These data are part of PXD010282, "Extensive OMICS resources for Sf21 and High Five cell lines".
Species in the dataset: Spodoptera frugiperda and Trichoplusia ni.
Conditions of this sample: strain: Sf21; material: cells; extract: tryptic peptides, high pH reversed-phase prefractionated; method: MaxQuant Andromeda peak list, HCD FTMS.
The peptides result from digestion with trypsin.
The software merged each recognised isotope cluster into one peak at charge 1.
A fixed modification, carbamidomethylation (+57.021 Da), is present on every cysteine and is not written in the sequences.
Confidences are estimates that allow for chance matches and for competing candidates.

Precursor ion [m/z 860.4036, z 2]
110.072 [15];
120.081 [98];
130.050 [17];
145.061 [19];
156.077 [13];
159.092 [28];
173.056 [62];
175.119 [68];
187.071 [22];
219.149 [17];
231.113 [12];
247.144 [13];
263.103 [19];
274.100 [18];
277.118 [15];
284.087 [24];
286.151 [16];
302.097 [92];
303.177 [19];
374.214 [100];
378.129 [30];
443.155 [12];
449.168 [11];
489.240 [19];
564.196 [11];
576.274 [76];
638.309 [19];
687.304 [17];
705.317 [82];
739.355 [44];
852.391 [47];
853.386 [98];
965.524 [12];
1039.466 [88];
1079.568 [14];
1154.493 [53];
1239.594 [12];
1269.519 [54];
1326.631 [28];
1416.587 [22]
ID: VFM(+15.99)SCNLITGMFQR
Estimated probability: 0.99
Other possibilities: none
Modified residues: oxidation on M3
Calculated monoisotopic mass: 1718.7943 Da
Precursor mass error: -0.9 ppm
Share of listed intensity explained: 25%
Bond coverage: 9 of 13
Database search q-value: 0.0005
Order taken from the database: V1-F2, G10-F12
Matched peaks: 120.081 is imm. F | 175.119 is y1 | 219.149 is a2 | 247.144 is b2 | 286.151 is y2-NH3 | 303.177 is y2 | 638.309 is y5 | 739.355 is y6 | 965.524 is y8 | 1079.568 is y9 | 1239.594 is y10 | 1326.631 is y11